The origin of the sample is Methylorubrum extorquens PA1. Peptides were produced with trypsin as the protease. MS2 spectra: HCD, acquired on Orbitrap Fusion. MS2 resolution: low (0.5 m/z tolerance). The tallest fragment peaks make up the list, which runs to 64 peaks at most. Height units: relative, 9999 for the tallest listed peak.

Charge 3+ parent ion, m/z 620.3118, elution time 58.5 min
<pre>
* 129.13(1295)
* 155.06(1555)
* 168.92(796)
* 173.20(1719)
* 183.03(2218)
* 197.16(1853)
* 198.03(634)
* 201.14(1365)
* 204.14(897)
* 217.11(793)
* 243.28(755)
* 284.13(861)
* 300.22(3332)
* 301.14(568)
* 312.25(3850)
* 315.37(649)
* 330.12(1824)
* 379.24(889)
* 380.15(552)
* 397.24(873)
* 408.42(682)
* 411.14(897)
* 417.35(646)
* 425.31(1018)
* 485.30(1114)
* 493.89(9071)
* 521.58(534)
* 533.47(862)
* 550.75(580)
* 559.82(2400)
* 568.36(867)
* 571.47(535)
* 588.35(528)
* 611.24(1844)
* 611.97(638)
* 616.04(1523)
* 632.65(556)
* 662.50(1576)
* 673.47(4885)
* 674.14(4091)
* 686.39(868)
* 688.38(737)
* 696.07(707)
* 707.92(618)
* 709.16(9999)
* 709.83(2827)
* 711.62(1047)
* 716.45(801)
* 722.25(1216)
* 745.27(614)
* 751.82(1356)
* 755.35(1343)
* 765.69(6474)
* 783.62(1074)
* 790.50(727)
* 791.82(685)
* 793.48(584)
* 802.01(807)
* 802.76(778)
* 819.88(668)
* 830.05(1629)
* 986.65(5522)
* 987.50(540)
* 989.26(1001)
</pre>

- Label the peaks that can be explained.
  129.13 → y1-H2O
173.20 → a2
201.14 → b2
204.14 → y2
312.25 → b3-H2O
330.12 → b3
411.14 → y12+++
425.31 → b4-H2O
493.89 → y10++
533.47 → y6
611.24 → b6-H2O
616.04 → y12++
662.50 → y7
673.47 → y13++
709.16 → y14++
765.69 → y15++
790.50 → y8
830.05 → y16++
986.65 → y10
987.50 → y10 M+1

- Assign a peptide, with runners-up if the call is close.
  EAELADLMPVKENAGSGK (0.99)

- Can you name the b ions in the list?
  b2 and b3.

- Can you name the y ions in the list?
  y2, y6, y7, y8, y10, y12, y13, y14, y15 and y16.